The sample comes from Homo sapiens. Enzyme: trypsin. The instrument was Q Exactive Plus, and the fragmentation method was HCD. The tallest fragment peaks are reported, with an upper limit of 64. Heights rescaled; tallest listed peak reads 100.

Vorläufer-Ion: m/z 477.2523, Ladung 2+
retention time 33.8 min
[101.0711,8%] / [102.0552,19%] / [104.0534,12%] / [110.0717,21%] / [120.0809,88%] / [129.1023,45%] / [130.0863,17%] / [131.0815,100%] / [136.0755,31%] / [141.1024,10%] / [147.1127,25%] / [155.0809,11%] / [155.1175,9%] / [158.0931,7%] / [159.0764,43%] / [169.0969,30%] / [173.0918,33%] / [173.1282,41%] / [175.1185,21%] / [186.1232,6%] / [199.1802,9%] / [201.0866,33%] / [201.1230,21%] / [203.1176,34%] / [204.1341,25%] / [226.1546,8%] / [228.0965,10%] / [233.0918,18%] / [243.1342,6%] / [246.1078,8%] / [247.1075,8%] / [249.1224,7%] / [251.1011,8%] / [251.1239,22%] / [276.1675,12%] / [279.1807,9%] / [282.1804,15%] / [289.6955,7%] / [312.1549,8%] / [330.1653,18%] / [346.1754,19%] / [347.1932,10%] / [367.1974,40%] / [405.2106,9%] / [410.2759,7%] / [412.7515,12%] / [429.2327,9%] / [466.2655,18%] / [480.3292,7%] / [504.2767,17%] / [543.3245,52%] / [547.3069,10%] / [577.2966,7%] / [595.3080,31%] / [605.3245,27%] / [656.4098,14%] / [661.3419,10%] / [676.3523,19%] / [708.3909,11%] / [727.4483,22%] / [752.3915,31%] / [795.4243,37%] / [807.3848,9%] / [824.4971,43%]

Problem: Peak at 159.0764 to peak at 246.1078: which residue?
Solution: Between the peaks lies a gap of 87.0314, matching serine (S), for which the residue mass is 87.0320.

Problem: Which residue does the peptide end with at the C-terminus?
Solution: K (lysine).

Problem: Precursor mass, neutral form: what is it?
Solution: (m/z − 1.00728) × 2 = 952.490 Da.

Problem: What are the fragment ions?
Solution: y1 +K (147.1127), y2 +G (204.1341), y3 +Y (367.1974), y4 +V (466.2655), y5 +E (595.3080), y6 +L (708.3909), y7 +S (795.4243), b2 +SA (159.0764), b3 +S (246.1078), b8 (807.3848), y1-H2O (129.1023), y1-NH3 (130.0863), y2-H2O (186.1232), y5-H2O (577.2966), b3-H2O (228.0965), a2 (131.0815), int SLE-H2O (312.1549), int SLE (330.1653), int SLEV (429.2327), imm(E) (102.0552), imm(Y) (136.0755)

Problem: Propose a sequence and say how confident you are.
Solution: {"SASLEVYGK": 0.99}

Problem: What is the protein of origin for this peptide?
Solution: Ammonium transporter Rh type C (RHCG, Q9UBD6), residues 361 to 369.

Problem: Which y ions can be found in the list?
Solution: y1, y2, y3, y4, y5, y6 and y7.

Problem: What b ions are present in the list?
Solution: b2, b3 and b8.

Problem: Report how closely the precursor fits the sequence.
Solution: The deviation from the calculated m/z of 477.2506 is +3.7 ppm.